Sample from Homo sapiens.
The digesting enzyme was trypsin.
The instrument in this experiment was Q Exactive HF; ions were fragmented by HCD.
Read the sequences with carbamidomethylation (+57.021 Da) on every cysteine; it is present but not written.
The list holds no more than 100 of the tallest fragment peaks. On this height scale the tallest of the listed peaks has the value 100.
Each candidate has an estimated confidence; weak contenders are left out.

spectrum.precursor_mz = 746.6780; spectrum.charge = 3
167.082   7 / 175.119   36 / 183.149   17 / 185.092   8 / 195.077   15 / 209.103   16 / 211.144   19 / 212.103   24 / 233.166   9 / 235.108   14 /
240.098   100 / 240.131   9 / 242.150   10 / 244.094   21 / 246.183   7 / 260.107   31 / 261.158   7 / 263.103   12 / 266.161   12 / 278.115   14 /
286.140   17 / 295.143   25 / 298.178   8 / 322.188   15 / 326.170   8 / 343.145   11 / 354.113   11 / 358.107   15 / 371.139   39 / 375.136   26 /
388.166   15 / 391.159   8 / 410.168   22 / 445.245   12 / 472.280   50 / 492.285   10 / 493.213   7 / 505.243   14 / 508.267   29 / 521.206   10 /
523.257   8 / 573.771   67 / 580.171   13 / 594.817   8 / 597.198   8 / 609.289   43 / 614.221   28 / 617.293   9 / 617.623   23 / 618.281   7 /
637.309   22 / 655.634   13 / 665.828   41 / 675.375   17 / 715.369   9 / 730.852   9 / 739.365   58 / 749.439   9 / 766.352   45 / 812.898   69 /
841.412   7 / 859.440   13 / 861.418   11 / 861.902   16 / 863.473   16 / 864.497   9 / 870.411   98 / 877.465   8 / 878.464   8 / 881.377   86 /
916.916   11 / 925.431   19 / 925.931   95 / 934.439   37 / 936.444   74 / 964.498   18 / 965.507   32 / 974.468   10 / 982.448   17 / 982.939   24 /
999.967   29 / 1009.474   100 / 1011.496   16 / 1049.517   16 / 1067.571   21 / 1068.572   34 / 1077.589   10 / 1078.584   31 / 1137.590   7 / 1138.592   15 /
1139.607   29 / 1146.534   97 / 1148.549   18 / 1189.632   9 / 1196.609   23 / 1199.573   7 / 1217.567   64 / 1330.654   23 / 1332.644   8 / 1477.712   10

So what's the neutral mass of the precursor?
2237.012 Da, calculated as (m/z − 1.00728) × 3.

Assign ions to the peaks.
y1+ +R = 175.12; y2+ +F = 322.19; y3+ +W = 508.27; y4+ +E = 637.31; y5+ +E = 766.35; y6+ +D = 881.38; y7+ +K = 1009.47; y7++ = 505.24; y8+ +H = 1146.53; y8++ = 573.77; y9+ +A = 1217.57; y9++ = 609.29; y10+ +L = 1330.65; y10++ = 665.83; y11+ +F = 1477.71; y11++ = 739.37; y12++ +F = 812.90; y13++ +D = 870.41; y14++ +Q = 934.44; y15++ +M = 999.97; b2+ +[Gln->pyro-Glu]-QQ = 240.10; b3+ +M = 371.14; b5+ +QD = 614.22; y11-NH3++ = 730.85; y13-NH3++ = 861.90; y14-H2O++ = 925.43; y14-NH3++ = 925.93; b3-NH3+ = 354.11; b5-NH3+ = 597.20; a2+ = 212.10; a3+ = 343.15; AH internal = 209.10; FL-CO internal = 233.17; DF-CO internal = 235.11; QD internal = 244.09; QM internal = 260.11; FL internal = 261.16; DF internal = 263.10; HK internal = 266.16; FF internal = 295.14; MQD internal = 375.14; QMQ internal = 388.17; QDF internal = 391.16; DFF internal = 410.17; DFFL internal = 523.26

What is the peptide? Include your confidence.
[Gln->pyro-Glu]-QQMQDFFLAHKDEEWFR
Confidence: 99%
Also possible: none in contention

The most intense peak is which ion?
m/z 1009.474 represents y7+, namely the last 7 residues (KDEEWFR), charge 1+.

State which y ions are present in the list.
y1, y2, y3, y4, y5, y6, y7, y8, y9, y10, y11, y12, y13, y14 and y15.

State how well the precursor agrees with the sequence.
theoretical_mz=746.6740; error=+5.4 ppm.